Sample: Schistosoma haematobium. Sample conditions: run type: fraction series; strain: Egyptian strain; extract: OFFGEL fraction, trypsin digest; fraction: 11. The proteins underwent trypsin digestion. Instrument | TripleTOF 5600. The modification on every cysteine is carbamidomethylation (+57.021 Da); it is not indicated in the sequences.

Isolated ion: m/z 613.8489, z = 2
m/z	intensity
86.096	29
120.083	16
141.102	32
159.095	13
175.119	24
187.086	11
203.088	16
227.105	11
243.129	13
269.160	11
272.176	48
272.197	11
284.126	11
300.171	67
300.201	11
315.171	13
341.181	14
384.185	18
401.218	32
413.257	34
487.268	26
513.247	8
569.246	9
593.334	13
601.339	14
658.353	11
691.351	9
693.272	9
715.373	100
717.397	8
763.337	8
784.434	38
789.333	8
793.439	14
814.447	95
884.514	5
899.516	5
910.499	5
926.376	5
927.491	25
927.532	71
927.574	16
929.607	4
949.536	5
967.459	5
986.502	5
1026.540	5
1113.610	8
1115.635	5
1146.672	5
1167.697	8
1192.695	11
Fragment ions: [(175.119, "y1"), (401.218, "y3"), (601.339, "y5"), (658.353, "y6"), (715.373, "y7"), (814.447, "y8"), (927.532, "y9"), (1113.610, "y10"), (300.171, "b2"), (413.257, "b3"), (384.185, "y3-NH3"), (910.499, "y9-NH3"), (272.176, "a2"), (227.105, "internal-PE"), (86.096, "imm(L/I)")]
Match: IWLVGGSIPER (0.99)
Mods: none | Molecular formula: C57H91N15O15 | Calculated monoisotopic mass: 1225.6819 Da | Explained intensity: 57% | Bonds covered: 8 of 10 | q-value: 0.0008 | Neutral mass: 1225.683 Da | Residues the ladder does not order: S7-I8, P9-E10